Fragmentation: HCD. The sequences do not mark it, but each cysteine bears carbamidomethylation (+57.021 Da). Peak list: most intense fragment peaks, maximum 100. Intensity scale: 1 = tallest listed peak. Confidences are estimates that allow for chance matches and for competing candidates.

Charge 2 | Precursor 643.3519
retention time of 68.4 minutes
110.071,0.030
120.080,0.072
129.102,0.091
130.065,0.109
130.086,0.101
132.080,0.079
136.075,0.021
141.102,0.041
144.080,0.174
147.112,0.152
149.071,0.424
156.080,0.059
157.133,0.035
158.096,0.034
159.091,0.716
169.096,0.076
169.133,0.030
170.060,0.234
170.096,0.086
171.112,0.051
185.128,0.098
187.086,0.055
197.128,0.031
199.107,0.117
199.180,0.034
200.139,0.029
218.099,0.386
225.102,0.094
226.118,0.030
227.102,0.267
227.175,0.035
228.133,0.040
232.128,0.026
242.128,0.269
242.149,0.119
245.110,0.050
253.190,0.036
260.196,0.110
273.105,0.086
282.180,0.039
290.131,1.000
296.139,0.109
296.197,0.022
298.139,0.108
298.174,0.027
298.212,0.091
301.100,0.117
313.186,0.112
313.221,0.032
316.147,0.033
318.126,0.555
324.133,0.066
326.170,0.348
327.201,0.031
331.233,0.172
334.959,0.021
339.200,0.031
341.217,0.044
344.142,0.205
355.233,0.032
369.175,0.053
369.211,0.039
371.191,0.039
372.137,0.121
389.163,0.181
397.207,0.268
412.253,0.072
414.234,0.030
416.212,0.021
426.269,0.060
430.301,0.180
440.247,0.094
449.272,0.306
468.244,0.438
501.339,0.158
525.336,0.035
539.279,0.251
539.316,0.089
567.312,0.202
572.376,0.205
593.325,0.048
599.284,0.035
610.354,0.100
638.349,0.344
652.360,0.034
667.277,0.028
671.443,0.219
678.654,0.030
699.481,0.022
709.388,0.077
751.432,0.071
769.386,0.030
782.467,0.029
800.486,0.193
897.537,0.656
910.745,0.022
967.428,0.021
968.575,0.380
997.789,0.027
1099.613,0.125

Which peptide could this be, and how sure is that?
WMAPEVAAVALK (confident)

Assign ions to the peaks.
- y1-H2O, 129.102
- y1-NH3, 130.086
- AP-CO internal, 141.102
- y1, 147.112
- AL-CO internal, 157.133
- imm(W), 159.091
- AP internal, 169.096
- VA internal, 171.112
- AL internal, 185.128
- PE-CO internal, 199.107
- PE internal, 227.102
- VAA internal, 242.149
- y2, 260.196
- a2, 290.131
- APE internal, 298.139
- AAVA internal, 313.186
- y3-H2O, 313.221
- b2, 318.126
- PEV internal, 326.170
- y3, 331.233
- VAAV internal, 341.217
- AVAL internal, 355.233
- EVAA internal, 371.191
- b3, 389.163
- APEV internal, 397.207
- y4, 430.301
- y9 2+, 449.272
- PEVAA internal, 468.244
- y5, 501.339
- PEVAAV internal, 567.312
- y6, 572.376
- y7, 671.443
- y8, 800.486
- y9, 897.537
- y10, 968.575
- y11, 1099.613

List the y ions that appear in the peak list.
y1, y2, y3, y4, y5, y6, y7, y8, y9, y10 and y11.

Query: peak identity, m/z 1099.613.
That peak, m/z 1099.613, is y11: the last 11 residues (MAPEVAAVALK), charge 1+.

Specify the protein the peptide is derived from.
Mitogen-activated protein kinase kinase kinase kinase 1 (MAP4K1, Q92918), residues 178 to 189.

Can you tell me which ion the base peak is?
The ion a2 gives the peak at m/z 290.131; it corresponds to the first 2 residues (WM), charge 1+, minus CO.